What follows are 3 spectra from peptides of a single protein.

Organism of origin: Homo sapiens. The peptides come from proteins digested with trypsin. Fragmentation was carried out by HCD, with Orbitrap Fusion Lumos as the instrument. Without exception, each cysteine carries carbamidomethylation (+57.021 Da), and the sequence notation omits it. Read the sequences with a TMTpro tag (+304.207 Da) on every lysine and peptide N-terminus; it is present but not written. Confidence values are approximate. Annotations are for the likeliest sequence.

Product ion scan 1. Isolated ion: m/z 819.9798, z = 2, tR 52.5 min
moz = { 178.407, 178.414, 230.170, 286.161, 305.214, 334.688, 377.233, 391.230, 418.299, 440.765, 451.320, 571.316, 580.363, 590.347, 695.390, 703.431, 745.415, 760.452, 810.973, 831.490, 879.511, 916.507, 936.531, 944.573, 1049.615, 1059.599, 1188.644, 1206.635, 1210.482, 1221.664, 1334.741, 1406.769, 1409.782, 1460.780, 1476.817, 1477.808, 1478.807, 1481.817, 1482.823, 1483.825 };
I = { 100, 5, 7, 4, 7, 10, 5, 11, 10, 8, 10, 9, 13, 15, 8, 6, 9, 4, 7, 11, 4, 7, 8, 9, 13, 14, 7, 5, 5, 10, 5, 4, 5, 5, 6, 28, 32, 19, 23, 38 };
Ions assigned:
451.320,y1
580.363,y2
695.390,y3
879.511,y5
936.531,y6
1049.615,y7
1221.664,y9
418.299,b1
590.347,b3
703.431,b4
760.452,b5
831.490,b6
944.573,b7
1059.599,b8
1188.644,b9
810.973,prec-H2O²⁺
305.214,cleaved tag
Match: LGDLGAIDEK (confident, 99%)

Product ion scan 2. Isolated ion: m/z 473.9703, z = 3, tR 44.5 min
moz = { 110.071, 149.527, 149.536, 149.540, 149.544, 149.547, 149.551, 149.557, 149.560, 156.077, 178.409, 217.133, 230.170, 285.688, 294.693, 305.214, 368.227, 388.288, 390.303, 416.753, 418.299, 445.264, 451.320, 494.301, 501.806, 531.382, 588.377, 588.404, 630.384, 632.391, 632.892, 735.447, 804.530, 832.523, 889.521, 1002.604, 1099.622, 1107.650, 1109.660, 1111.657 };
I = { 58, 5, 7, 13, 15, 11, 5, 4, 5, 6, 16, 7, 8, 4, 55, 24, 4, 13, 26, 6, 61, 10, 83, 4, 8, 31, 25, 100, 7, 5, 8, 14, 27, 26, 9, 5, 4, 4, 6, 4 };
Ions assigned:
451.320,y1
588.377,y2
294.693,y2²⁺
735.447,y3
368.227,y3²⁺
416.753,y4²⁺
889.521,y5
445.264,y5²⁺
1002.604,y6
501.806,y6²⁺
418.299,b1
531.382,b2
588.404,b3
832.523,b5
390.303,a1
804.530,a5
110.071,immonium H
305.214,cleaved tag
Match: ILGPFHK (confident, 99%)

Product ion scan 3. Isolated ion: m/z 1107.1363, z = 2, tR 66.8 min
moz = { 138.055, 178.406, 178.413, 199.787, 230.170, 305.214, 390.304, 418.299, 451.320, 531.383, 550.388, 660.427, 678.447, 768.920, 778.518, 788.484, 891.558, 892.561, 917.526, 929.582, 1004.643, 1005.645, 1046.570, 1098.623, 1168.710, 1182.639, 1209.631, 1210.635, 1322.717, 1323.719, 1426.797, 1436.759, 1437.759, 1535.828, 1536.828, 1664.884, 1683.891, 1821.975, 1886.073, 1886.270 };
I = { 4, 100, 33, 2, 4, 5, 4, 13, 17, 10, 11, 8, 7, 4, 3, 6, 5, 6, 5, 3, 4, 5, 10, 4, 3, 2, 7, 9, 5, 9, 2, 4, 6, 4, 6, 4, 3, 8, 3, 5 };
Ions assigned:
451.320,y1
550.388,y2
678.447,y3
891.558,y5
1004.643,y6
418.299,b1
531.383,b2
660.427,b3
788.484,b4
917.526,b5
1046.570,b6
1209.631,b7
1322.717,b8
1436.759,b9
1535.828,b10
1536.828,y10-NH3
768.920,y10-NH3²⁺
1664.884,y11-H2O
390.304,a1
1098.623,prec-NH3²⁺
305.214,cleaved tag
1005.645,y6+i
1210.635,b7+i
1437.759,b9+i
Match: LIEQEEYLNVQVK (confident, 99%)

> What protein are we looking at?
Structural maintenance of chromosomes protein 4 (SMC4, Q9NTJ3).

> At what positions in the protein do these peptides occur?
ILGPFHK (100-106), LGDLGAIDEK (619-628), LIEQEEYLNVQVK (828-840).

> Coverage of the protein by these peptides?
Coverage = 30/1288 residues = 2%.